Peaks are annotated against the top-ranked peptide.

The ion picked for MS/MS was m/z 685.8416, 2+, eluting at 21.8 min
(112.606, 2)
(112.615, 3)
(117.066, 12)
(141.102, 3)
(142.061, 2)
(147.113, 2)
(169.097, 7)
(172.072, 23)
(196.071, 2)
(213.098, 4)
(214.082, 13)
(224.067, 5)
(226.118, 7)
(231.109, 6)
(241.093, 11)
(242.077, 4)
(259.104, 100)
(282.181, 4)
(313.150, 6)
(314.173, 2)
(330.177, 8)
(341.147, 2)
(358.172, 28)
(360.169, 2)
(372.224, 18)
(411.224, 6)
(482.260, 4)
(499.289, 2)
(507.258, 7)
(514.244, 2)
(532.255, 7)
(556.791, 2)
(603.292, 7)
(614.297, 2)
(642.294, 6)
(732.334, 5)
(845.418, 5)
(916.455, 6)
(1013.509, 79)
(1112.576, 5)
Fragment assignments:
147.113: y1 +K
372.224: y3 +PQ
532.255: y4 +C[Carbamidomethyl]
603.292: y5 +A
732.334: y6 +E
845.418: y7 +L
916.455: y8 +A
1013.509: y9 +P
507.258: y9^2
1112.576: y10 +V
556.791: y10^2
259.104: b2 +[Carbamidomethyl]-SN
358.172: b3 +V
514.244: y4-H2O
241.093: b2-H2O
242.077: b2-NH3
341.147: b3-NH3
117.066: a1
231.109: a2
330.177: a3
141.102: internal PA-CO
169.097: internal PA
226.118: internal PQ
282.181: internal PAL
314.173: internal ALE
411.224: internal PALE
482.260: internal PALEA
642.294: internal PALEAC[Carbamidomethyl]
Putative peptide: [Carbamidomethyl]-SNVPALEAC[Carbamidomethyl]PQK [65%]
Observed mass: 1369.669 Da

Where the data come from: Conditions of this sample: method: data-dependent acquisition. Proteolysis was carried out with trypsin. Tandem mass spectra were obtained by HCD.